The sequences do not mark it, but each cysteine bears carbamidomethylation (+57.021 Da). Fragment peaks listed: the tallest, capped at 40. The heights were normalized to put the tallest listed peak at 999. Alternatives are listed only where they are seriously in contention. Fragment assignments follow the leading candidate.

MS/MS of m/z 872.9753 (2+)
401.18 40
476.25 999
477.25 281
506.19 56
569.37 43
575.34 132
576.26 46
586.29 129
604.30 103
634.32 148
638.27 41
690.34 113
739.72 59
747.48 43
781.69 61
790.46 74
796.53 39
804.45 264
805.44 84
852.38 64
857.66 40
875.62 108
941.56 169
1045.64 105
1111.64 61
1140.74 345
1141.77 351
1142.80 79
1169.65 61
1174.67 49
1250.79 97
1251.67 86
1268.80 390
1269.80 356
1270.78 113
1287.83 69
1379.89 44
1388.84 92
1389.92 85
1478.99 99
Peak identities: 506.19 = y4, 634.32 = y5, 747.48 = y6, 804.45 = y7, 805.44 = y7 M+1, 852.38 = b9-H2O, 857.66 = y8-H2O, 875.62 = y8, 941.56 = b10, 1045.64 = y10, 1111.64 = b12, 1174.67 = y11
Plausible peptides:
- TGVELAEGLAGIQMISR [0.90]
Elemental formula: C74H129N21O25S | Theoretical neutral mass: 1743.9189 Da | Mass error: +9.8 ppm | Bonds covered: 7 of 16 | Neutral mass: 1743.936 Da

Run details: Derived from Cutibacterium granulosum DSM 20700. Peptides were produced with trypsin as the protease. MS instrument: Orbitrap Fusion Lumos | fragmentation: CID. The fragment scans are low resolution (about ±0.5 m/z).